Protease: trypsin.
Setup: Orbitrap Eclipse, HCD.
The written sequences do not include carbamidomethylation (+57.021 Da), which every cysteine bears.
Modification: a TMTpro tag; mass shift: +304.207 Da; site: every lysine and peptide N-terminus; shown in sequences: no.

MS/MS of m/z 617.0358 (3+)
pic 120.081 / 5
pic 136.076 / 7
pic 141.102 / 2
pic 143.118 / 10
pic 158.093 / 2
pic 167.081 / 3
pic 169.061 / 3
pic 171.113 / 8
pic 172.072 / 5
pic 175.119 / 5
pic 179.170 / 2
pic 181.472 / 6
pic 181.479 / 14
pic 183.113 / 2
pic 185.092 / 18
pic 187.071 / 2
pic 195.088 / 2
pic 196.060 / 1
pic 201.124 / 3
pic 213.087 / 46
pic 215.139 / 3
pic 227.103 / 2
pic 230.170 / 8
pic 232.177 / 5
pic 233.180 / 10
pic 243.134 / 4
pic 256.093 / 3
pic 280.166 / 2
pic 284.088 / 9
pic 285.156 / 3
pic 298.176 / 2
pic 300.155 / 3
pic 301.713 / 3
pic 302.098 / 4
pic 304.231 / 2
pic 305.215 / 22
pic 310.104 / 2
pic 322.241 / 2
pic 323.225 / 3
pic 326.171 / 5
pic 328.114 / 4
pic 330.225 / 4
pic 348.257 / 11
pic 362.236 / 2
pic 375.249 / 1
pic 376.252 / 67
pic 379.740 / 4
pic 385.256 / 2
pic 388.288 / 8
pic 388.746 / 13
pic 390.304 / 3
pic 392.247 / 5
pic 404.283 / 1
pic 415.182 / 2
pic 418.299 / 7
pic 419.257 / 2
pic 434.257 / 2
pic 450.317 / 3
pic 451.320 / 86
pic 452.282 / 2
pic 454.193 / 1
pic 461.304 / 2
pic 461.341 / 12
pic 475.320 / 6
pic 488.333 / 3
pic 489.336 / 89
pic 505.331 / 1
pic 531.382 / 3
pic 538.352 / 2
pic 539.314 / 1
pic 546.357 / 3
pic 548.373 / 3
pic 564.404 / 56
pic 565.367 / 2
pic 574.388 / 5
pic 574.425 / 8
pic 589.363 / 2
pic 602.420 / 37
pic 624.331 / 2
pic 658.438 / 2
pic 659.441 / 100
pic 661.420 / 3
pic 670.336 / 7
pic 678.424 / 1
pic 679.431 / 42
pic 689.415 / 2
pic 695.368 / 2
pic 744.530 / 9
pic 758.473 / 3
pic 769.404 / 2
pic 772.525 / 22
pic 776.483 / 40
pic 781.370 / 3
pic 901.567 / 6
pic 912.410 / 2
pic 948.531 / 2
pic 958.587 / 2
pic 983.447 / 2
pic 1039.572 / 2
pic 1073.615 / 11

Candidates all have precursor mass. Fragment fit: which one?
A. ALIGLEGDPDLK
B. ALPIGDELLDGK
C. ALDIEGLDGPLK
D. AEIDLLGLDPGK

A, namely ALIGLEGDPDLK.

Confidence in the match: 99%
Identified fragments: 143.118 is internal IG-CO; 169.061 is internal EG-H2O; 171.113 is internal IG; 185.092 is internal DP-CO; 187.071 is internal EG; 213.087 is internal DP; 215.139 is internal LE-CO; 243.134 is internal LE; 284.088 is internal EGD-H2O; 300.155 is internal GLE; 302.098 is internal EGD; 305.215 is tag ion; 326.171 is internal PDL; 328.114 is internal DPD; 348.257 is a1+; 376.252 is b1+; 379.740 is y4-H2O++; 388.746 is y4++; 415.182 is internal LEGD; 451.320 is y1+; 461.341 is a2+; 489.336 is b2+; 564.404 is y2+; 574.425 is a3+; 602.420 is b3+; 659.441 is b4+; 661.420 is y3-H2O+; 679.431 is y3+; 744.530 is a5+; 758.473 is y4-H2O+; 772.525 is b5+; 776.483 is y4+; 901.567 is b6+; 948.531 is y6+; 958.587 is b7+; 1073.615 is b8+